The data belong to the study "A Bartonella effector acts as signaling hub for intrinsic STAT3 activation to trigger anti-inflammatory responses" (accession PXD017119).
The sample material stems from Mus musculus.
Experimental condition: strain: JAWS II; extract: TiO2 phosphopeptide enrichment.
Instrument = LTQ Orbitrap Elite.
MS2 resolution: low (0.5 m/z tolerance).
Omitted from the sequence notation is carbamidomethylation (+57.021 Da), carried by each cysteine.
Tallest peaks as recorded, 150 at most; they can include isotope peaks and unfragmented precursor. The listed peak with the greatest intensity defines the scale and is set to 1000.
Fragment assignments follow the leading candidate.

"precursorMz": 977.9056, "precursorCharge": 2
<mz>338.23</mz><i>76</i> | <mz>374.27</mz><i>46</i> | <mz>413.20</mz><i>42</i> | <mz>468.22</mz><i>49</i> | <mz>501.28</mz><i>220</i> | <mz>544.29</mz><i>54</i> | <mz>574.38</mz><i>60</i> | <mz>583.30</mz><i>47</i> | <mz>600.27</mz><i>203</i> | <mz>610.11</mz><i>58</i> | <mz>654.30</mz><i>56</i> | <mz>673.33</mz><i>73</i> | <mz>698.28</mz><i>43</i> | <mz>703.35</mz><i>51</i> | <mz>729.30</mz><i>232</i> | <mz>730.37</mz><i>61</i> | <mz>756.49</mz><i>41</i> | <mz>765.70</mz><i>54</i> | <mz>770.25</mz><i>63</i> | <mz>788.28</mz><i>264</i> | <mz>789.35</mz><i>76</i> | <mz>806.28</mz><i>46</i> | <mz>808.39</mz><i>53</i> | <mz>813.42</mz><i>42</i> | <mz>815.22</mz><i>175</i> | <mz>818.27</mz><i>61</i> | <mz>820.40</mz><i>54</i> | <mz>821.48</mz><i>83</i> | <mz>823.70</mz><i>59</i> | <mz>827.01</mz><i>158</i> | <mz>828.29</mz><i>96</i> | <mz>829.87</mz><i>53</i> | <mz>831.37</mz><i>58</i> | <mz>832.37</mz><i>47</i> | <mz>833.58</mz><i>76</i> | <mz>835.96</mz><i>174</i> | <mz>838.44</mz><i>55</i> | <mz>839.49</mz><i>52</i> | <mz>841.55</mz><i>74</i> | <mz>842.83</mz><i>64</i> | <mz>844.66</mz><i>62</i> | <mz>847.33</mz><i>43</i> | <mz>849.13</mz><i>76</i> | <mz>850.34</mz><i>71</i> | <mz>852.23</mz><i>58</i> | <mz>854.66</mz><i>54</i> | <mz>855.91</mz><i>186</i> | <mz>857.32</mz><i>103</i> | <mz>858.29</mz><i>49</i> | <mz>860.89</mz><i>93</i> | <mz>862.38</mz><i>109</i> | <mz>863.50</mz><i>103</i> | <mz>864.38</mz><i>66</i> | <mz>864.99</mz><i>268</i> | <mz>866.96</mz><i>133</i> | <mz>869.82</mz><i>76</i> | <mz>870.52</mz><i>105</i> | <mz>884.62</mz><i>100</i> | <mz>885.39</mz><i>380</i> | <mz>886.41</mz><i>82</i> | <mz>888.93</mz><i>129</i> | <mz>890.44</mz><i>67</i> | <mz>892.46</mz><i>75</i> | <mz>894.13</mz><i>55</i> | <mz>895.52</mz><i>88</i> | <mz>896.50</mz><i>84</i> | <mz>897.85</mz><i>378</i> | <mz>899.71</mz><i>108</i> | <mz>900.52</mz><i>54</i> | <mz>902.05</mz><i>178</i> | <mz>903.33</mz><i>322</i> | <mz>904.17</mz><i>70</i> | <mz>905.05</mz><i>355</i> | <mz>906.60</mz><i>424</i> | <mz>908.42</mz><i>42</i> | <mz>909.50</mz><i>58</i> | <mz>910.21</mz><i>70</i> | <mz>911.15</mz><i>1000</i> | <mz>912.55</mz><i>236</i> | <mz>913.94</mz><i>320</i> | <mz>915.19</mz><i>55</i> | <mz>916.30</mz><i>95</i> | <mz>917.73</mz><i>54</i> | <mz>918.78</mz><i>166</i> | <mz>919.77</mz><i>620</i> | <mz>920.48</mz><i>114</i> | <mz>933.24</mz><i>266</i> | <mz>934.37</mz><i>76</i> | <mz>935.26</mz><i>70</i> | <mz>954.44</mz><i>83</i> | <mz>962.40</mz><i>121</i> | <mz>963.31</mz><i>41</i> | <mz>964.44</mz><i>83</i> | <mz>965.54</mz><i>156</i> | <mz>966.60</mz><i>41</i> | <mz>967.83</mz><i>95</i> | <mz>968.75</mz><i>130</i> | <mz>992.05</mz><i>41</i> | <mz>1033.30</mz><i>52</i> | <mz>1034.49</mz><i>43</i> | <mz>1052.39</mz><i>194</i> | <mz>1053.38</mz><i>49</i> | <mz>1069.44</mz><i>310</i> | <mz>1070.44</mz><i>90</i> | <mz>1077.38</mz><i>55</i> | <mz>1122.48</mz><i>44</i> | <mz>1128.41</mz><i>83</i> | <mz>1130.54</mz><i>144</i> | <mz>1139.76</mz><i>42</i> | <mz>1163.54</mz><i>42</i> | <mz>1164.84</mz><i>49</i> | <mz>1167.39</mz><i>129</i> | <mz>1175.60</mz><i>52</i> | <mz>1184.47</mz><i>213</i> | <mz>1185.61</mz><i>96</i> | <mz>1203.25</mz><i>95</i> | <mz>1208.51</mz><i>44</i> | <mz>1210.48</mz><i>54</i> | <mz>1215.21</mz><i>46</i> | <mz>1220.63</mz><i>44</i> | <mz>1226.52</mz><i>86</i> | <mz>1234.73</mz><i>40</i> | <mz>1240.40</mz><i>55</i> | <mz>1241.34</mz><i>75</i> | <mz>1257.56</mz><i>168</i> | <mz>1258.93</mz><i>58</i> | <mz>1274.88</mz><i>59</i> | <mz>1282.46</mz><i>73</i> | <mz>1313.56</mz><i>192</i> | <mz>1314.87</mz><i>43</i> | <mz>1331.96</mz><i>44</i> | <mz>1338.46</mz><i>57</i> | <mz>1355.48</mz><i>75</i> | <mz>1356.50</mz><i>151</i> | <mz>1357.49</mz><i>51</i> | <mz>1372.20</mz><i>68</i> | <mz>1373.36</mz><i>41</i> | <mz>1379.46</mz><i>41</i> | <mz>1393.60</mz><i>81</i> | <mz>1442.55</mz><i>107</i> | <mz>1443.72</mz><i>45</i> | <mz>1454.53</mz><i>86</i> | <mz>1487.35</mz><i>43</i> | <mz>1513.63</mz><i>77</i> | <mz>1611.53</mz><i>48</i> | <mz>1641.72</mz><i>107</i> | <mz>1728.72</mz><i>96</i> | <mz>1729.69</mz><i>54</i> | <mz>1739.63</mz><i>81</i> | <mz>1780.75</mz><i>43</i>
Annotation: 338.23 -> y2, 501.28 -> y3, 600.27 -> y4, 729.30 -> y5, 828.29 -> y6, 885.39 -> y7, 1052.39 -> y8, 1167.39 -> y9, 1282.46 -> y10, 1611.53 -> y13, 806.28 -> y13++, 1739.63 -> y15, 870.52 -> y15++, 913.94 -> y16++, 544.29 -> b6, 673.33 -> b7, 788.28 -> b8, 903.33 -> b9, 1226.52 -> b12, 1355.48 -> b13, 1454.53 -> b14, 1780.75 -> b16, 583.30 -> y4-NH3, 954.44 -> y8-H3PO4, 1069.44 -> y9-H3PO4, 1184.47 -> y10-H3PO4, 1313.56 -> y11-H3PO4, 1442.55 -> y12-H3PO4, 1513.63 -> y13-H3PO4, 1641.72 -> y15-H3PO4, 821.48 -> y15-H3PO4++, 1728.72 -> y16-H3PO4, 864.99 -> y16-H3PO4++, 905.05 -> y16-H2O++, 770.25 -> b8-H2O, 1128.41 -> b12-H3PO4, 1257.56 -> b13-H3PO4, 1338.46 -> b13-NH3, 1356.50 -> b14-H3PO4, 968.75 -> precursor-H2O++, 730.37 -> y5 13C, 789.35 -> b8 13C, 886.41 -> y7 13C, 904.17 -> b9 13C, 1070.44 -> y9-H3PO4 13C, 1185.61 -> y10-H3PO4 13C, 1357.49 -> b14-H3PO4 13C, 1443.72 -> y12-H3PO4 13C, 1729.69 -> y16-H3PO4 13C
Sequence: KSGAAEEDDS[Phospho]GVEVYYR (very high)
Mods: phosphorylation on S10; Formula: C79H120N21O35P; Precursor error: -1.4 ppm; Bonds covered: 14 of 16; Species: Mus musculus; Measured neutral mass: 1953.797 Da; Residues whose order the peaks leave open: G3-A4, A5-E6